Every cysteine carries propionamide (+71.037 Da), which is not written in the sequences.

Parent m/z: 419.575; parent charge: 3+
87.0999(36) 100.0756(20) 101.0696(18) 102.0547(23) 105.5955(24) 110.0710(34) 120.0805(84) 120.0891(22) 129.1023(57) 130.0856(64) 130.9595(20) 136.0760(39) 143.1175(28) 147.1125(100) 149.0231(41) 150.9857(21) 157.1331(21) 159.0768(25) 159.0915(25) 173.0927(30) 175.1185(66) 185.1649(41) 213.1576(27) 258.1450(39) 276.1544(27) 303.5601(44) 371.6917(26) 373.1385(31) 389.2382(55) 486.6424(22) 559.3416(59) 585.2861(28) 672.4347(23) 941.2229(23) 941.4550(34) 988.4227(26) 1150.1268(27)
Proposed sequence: VIAEGDLGIIEK
Assignment confidence: 99%
Could also be: n/a
Cleavages seen: 6 of 11 | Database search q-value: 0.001 | Source protein: 3'(2'),5'-bisphosphate nucleotidase 1 (BPNT1, Q3ZCK3) | Position in protein: 29-40 | Taxon: Bos taurus | Neutral mass: 1255.703 Da | Order not shown by the fragments: V1-I2, A3-D6, G8-I9
Assignments:
  147.1125 y1 +K
  276.1544 y2 +E
  389.2382 y3 +I
  559.3416 y5 +GI
  213.1576 b2 +VI
  585.2861 b6
  129.1023 y1-18
  130.0856 y1-17
  258.1450 y2-18
  185.1649 a2
  102.0547 Imm-E

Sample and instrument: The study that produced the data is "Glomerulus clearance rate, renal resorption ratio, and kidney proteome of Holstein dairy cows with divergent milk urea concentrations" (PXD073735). Sampled organism(s): Bos taurus. Sample conditions: strain: German Holstein; material: kidney cortex and medulla; medium: total mixed ration, 15% crude protein. The protease here was trypsin. The spectra were recorded on Q Exactive HF.